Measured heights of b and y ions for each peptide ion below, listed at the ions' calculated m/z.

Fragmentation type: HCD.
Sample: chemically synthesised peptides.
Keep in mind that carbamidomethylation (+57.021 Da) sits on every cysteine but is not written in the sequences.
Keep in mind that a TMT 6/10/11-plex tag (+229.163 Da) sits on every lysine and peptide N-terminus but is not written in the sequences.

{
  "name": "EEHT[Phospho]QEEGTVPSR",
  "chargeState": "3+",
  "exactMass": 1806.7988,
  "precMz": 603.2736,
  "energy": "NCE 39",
  "mz_values": [175.119,180.106,262.151,313.161,359.204,403.668,458.272,467.697,488.255,532.218,559.320,596.740,616.341,625.314,745.384,874.427,1002.485],
  "intensity_values": [310,20,50,390,1000,90,240,60,1000,80,160,40,1000,580,740,510,120],
  "label": ["y1","y3++","y2","b3++","y3","b4++","y4","b5++","b2","b6++","y5","b7++","y6","b3","y7","y8","y9"]
}

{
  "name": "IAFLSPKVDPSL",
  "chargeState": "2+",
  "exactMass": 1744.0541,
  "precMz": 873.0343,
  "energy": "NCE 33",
  "mz_values": [316.187,343.254,414.291,561.360,608.397,657.931,674.444,715.445,761.476,807.487,984.593,1071.625,1402.814],
  "intensity_values": [20,90,70,60,40,50,50,1000,40,20,30,20,10],
  "label": ["y3","b1","b2","b3","b7++","b8++","b4","b9++","b5","b11++","y7","y8","y11"]
}

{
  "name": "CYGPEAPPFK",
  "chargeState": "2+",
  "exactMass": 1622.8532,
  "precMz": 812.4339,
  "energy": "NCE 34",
  "mz_values": [376.276,390.201,523.344,553.264,610.286,620.397,717.450,788.487,836.381,907.418,1004.471,1014.582,1071.604,1234.667],
  "intensity_values": [270,410,50,190,250,200,1000,210,360,400,20,100,90,30],
  "label": ["y1","b1","y2","b2","b3","y3","y4","y5","b5","b6","b7","y7","y8","y9"]
}

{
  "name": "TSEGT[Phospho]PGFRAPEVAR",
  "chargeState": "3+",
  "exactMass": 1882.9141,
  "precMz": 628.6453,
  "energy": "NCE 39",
  "mz_values": [175.119,246.156,286.164,331.218,345.224,399.733,418.250,473.267,474.267,501.778,547.292,550.304,571.320,604.314,642.357,1099.601],
  "intensity_values": [620,50,30,140,140,30,70,20,20,20,130,1000,190,90,160,20],
  "label": ["y1","y2","y5++","b1","y3","y7++","b2","y8++","y4","y9++","b3","y10++","y5","b4","y6","y10"]
}